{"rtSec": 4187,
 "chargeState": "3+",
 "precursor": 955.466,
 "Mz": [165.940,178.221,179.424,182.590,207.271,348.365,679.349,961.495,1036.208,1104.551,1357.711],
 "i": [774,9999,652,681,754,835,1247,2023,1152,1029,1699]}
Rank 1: SQGGGDGVSPTPPEGLAPGVEAGK(gg)GLEMR (weak, 60%)
Neutral mass: 2863.376 Da
Fragment annotation: [(1104.551, "y9"), (1357.711, "y12"), (679.349, "y12++"), (961.495, "y18++")]

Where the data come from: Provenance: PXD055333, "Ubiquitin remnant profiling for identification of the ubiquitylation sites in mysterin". In terms of species, the sample is from Homo sapiens. Digest: trypsin. Acquisition: HCD on Orbitrap Fusion Lumos.